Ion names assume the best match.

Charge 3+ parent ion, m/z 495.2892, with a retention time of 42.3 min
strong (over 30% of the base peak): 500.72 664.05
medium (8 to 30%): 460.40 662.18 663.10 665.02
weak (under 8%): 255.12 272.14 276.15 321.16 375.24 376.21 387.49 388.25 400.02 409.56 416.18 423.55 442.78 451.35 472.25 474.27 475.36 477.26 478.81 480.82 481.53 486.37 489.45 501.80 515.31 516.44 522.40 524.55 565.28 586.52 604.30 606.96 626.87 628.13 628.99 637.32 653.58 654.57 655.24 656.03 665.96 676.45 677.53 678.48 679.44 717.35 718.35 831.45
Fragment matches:
- y5^2, 460.40
- b2 +[TMTpro]-ME, 565.28
- b5^2 +TNK[TMTpro], 606.96
- p-H2O^3, 489.45
Peptide: [TMTpro]-METNK[TMTpro]PR
Match probability: 0.90
Lower-ranked matches: -
Formula: C51[13C]14H112N14[15N]4O18S | Calculated monoisotopic mass: 1482.8474 Da | Cleavages seen: 2 of 6 | Protein: ATP-dependent RNA helicase DHX29 (DHX29, Q7Z478) | Protein's organism: Homo sapiens | Neutral mass: 1482.846 Da

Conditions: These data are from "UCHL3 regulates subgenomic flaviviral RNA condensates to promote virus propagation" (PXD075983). The specimen is from Homo sapiens. The study asks which host proteins associate with Zika virus subgenomic flaviviral RNA (sfRNA) during infection. HEK293 cells expressing a BoxB-tagged sfRNA or a control RNA motif together with the BASU biotin ligase were infected with Zika virus or mock-infected, and biotinylated proteins were captured on streptavidin and quantified by isobaric-labelled LC-MS/MS. Sample conditions: strain: HEK293; material: streptavidin pulldown of cell lysate; extract: biotinylated proteins (BASU proximity labelling, streptavidin enrichment); mixed conditions: ZIKV sfRNA-BoxB or control RNA motif, Zika virus or mock infection. Proteins were subjected to digestion with trypsin. Instrument: Q Exactive HF; fragmentation: CID. MS2 resolution: low (0.5 m/z tolerance).